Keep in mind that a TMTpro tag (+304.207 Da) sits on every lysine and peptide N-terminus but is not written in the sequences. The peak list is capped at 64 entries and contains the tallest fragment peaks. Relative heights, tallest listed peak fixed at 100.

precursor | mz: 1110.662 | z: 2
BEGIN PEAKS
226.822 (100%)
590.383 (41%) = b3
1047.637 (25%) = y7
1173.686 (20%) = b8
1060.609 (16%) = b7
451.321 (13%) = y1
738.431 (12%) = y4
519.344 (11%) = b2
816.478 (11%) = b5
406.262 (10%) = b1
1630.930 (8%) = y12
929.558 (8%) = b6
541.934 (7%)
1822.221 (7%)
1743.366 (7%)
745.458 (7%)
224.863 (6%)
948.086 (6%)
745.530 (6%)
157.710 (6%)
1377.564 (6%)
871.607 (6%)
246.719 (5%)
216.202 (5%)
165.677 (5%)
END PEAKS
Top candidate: TLAPEIMIPLVATDK
Match confidence: almost certain, 99%
Modified residues: only the fixed ones
Formula: C89[13C]14H176N18[15N]4O28S
Share of listed intensity explained: 49%
Cleavages seen: 9 of 14
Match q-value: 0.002
From protein: Pyruvate, phosphate dikinase (ppdK, Q6MNT6)
Position in protein: 724-738
Taxon: Bdellovibrio bacteriovorus
Observed mass: 2219.309 Da
Order taken from the database: P4-E5, P9-V11, A12-D14

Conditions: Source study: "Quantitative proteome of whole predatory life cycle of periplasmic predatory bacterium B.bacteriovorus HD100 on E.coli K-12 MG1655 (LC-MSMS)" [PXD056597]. The material is from Bdellovibrio bacteriovorus HD100. The sample: strain: HD100 and K-12 MG1655; material: cell pellet; genotype: wild type; medium: Ca/HEPES buffer. Cleaved with trypsin. The peptides were measured on Orbitrap Fusion Lumos.